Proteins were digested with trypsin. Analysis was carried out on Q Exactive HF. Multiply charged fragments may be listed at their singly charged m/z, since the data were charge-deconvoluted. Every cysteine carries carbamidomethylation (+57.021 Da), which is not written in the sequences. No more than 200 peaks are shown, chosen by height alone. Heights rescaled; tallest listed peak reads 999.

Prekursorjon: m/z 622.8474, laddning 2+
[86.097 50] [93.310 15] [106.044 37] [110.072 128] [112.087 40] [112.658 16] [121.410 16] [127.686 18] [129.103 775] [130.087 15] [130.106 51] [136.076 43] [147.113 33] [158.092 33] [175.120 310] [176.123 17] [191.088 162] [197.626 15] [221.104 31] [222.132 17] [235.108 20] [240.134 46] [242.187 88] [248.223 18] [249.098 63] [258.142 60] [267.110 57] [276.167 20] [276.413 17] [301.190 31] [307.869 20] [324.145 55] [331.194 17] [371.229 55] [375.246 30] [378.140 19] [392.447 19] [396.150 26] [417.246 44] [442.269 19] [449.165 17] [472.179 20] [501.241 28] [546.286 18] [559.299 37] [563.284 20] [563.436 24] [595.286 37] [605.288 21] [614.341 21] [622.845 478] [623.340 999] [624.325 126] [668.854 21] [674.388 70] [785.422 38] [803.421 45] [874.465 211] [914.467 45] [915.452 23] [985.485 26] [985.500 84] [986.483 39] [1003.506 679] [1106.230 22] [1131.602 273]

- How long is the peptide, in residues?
  Peptide length = 10 residues.

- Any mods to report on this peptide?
  No, nothing to report.

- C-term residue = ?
  R (arginine).

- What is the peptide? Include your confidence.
  LKEAEKEIER
Estimated probability: 99%
Alternative assignments: none

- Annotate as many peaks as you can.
  86.097 imm. L/I
112.087 imm. R-17
158.092 y1-17
175.120 y1
176.123 y1+i
242.187 b2
371.229 b3
417.246 y3
442.269 b4
546.286 y4
622.845 precursor^2
674.388 y5
785.422 y6-18
803.421 y6
874.465 y7
985.500 y8-18
986.483 y8-17
1003.506 y8
1131.602 y9

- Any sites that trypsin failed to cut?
  2 found, after K2 and K6.

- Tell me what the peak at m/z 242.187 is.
  The annotation at m/z 242.187 is b2, which stands for the first 2 residues (LK), charge 1+.

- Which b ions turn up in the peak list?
  b2, b3 and b4.